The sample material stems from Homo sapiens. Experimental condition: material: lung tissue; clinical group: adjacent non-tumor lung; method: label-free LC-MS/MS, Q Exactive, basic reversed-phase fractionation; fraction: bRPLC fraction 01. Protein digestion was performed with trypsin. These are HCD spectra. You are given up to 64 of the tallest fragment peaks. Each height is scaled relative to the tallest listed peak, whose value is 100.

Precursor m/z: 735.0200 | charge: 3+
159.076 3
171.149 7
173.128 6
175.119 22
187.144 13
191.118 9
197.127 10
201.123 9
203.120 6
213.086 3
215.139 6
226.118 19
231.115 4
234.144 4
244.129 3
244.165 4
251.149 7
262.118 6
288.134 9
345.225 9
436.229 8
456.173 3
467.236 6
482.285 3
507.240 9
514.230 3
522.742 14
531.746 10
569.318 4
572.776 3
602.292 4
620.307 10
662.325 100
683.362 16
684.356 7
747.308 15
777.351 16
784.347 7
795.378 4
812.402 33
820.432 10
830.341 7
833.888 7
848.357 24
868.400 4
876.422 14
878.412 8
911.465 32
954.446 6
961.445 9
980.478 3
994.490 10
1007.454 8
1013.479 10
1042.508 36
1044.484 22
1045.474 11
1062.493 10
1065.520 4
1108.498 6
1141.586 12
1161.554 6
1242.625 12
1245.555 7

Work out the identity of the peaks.
173.128 is internal-TV-CO | 175.119 is y1+ | 187.144 is internal-TI-CO | 197.127 is internal-TI-H2O | 201.123 is internal-TV | 203.120 is internal-VM-CO | 215.139 is internal-TI | 231.115 is internal-VM | 345.225 is y3+ | 467.236 is b4-CH4SO+ | 482.285 is y4+ | 522.742 is b9-H2O++ | 531.746 is b9++ | 569.318 is y5+ | 572.776 is b10-NH3++ | 683.362 is y6+ | 747.308 is b6+ | 795.378 is y7-NH3+ | 812.402 is y7+ | 830.341 is b7-H2O+ | 848.357 is b7+ | 911.465 is y8+ | 961.445 is b8+ | 1042.508 is y9+ | 1044.484 is b9-H2O+ | 1045.474 is b9-NH3+ | 1062.493 is b9+ | 1141.586 is y10+ | 1161.554 is b10+ | 1242.625 is y11+

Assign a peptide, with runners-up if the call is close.
1) [Carbamyl]-M[Oxidation]RPSTDTITVMVENSHGLR (90%)

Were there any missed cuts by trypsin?
Missed cleavages: none.

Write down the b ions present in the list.
b6, b7, b8, b9 and b10.